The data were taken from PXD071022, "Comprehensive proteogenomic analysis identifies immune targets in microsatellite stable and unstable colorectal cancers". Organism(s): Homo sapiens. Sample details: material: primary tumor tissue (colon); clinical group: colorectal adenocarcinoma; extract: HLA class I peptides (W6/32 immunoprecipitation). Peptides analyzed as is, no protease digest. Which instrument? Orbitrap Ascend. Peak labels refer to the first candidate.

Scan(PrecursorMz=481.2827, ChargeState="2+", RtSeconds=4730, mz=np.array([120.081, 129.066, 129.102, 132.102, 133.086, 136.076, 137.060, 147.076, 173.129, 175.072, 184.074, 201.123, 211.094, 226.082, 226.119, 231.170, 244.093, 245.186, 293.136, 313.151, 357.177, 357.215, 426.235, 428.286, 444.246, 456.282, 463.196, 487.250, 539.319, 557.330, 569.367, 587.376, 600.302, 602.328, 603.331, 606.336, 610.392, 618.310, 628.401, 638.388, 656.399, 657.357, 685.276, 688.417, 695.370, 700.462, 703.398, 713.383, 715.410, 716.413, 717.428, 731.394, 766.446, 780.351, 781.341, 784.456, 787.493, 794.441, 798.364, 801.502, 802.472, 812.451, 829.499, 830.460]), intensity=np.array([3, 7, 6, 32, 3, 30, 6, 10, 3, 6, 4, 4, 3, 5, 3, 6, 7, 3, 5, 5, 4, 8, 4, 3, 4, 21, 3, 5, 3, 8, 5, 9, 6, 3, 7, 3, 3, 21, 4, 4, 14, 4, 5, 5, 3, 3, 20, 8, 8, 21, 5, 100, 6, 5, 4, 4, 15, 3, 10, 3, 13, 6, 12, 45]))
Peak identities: y1 +L = 132.102 | y2 +V = 231.170 | y5 +KDL = 587.376 | y6 +I = 700.462 | y7 +S = 787.493 | b2 +SS = 175.072 | b6 = 618.310 | b7 +L = 731.394 | b8 +V = 830.460 | y5-H2O = 569.367 | b3-H2O = 244.093 | b4-H2O = 357.177 | b6-H2O = 600.302 | b7-H2O = 713.383 | b8-H2O = 812.451 | a2 = 147.076 | a7 = 703.398 | a8 = 802.472 | internal SI-CO = 173.129 | internal SI = 201.123 | internal IKD = 357.215 | internal SIKD = 444.246 | internal KDLV = 456.282
Sequence: SSSIKDLVL - 99%
PTMs: none; Calculated monoisotopic mass: 960.5492 Da; Precursor mass error: +1.8 ppm; Intensity explained: 59%; Bond coverage: 6 of 8; Taxon: Homo sapiens; Neutral mass: 960.551 Da